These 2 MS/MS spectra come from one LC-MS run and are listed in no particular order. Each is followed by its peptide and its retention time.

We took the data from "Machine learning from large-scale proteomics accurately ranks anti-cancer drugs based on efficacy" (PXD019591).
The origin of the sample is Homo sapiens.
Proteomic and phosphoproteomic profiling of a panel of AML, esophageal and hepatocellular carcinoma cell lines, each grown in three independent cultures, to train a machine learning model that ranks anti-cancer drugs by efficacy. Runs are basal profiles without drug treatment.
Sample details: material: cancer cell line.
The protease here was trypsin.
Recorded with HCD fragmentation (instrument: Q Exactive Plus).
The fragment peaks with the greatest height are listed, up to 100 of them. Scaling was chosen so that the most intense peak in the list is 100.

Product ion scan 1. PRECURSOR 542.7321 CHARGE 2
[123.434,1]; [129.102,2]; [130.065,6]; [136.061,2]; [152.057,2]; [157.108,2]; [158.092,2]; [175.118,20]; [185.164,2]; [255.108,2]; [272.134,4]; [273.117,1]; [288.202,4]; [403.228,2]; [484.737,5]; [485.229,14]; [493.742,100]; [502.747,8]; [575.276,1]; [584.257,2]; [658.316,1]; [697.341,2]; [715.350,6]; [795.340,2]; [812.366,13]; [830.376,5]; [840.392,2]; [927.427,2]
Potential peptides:
1. RDGWS[+79.9663]LDR: 99%
Peak assignments:
y1-H2O	157.11
y1-NH3	158.09
y1	175.12
b2-NH3	255.11
b2	272.13
y2-NH3	273.12
y3	403.23
p-H3PO4 2+	493.74
b5-H3PO4	584.26
b6-H3PO4	697.34
y6-H3PO4	715.35
b7-H3PO4	812.37
y7-H3PO4	830.38
Retention time: 39.3 min

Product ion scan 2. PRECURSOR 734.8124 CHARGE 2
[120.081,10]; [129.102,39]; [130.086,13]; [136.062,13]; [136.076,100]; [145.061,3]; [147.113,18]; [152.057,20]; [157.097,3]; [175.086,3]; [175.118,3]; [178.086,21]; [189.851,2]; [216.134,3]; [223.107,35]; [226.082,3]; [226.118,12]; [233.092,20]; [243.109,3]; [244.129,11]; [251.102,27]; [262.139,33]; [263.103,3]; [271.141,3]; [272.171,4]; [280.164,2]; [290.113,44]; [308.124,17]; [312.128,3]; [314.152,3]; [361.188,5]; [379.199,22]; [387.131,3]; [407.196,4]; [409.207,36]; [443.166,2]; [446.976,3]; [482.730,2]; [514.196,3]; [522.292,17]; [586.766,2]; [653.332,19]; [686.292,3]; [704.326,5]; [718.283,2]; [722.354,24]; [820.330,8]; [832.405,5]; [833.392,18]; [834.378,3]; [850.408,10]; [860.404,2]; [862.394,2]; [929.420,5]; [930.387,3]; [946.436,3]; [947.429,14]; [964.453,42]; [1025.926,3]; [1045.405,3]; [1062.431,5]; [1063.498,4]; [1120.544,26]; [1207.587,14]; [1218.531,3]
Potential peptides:
1. YSGVNQS[+79.9663]MLFDK: 99%
Peak assignments:
immonium F	120.08
y1-H2O	129.10
y1-NH3	130.09
immonium Y	136.08
internal SG	145.06
y1	147.11
internal GV	157.10
a2	223.11
b2-H2O	233.09
internal NQ	243.11
y2-H2O	244.13
b2	251.10
y2	262.14
internal FD	263.10
internal GVN	271.14
b3-H2O	290.11
b3	308.12
a4	379.20
b4	407.20
y3	409.21
y8-H3PO4 2+	482.73
y4	522.29
y5	653.33
y6-H3PO4	722.35
y6	820.33
y7-H3PO4	850.41
y8-H3PO4	964.45
y8-NH3	1045.41
y8	1062.43
y10-H3PO4	1120.54
y11-H3PO4	1207.59
y10	1218.53
Retention time: 53.2 min